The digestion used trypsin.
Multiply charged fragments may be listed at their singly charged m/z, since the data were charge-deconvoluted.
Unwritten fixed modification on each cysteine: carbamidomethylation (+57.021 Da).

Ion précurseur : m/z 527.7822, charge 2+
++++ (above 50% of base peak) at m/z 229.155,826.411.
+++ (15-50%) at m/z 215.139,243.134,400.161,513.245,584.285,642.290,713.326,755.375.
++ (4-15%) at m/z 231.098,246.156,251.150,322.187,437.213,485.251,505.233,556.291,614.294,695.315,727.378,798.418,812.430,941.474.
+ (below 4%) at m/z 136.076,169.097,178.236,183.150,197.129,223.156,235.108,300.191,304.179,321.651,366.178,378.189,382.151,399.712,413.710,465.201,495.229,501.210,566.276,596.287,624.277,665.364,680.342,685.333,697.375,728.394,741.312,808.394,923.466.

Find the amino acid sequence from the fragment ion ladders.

Precursor m/z 527.7822 at 2+ works out to 1053.550 Da neutral mass.

y ladder from the C-terminus, baseline water + proton = 19.018:
y2 229.155: +210.137 = possibly L/I + P (order not shown)
y3 300.191: +71.036 = A
y? 665.364: +365.173 = a stretch of undetermined residues
y? 812.430: +147.066 = F
y? 941.474: +129.044 = E
From the end of the y ladder to the whole peptide (MH+): 113.08 = L/I

b series | from N-terminus | start H+ (1.007):
b2 243.134: +242.127 = possibly E + L/I, or K + N (order not shown)
b4 505.233: +262.099 = possibly D + F, or M + M (order not shown)
b5 642.290: +137.057 = H
b6 755.375: +113.085 = L/I
b7 826.411: +71.036 = A
b8 923.466: +97.055 = P
Remainder from the last b ion to MH+ minus water: 113.08 = L/I

From b 505.233, y 665.364 and the neutral mass: 115.03 = D

Record: peptide IEFDHLAPL, matched; mass 1053.549 Da, calculated. The masses do not tell L from I, so that choice is not read from the ladders.

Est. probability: 0.99
Assignments:
ion	m/z
internal-AP	169.097
a2	215.139
internal-HL-28	223.156
y2	229.155
b2	243.134
internal-HL	251.150
y3	300.191
b5^2+	321.651
internal-HLA	322.187
internal-DHL	366.178
b6^2+	378.189
internal-FDH	400.161
b7^2+	413.710
internal-DHLA	437.213
b4	505.233
internal-FDHL	513.245
a5	614.294
b5-18	624.277
b5	642.290
y6	665.364
a6	727.378
b6	755.375
a7	798.418
b7-18	808.394
y7	812.430
b7	826.411
b8	923.466
y8	941.474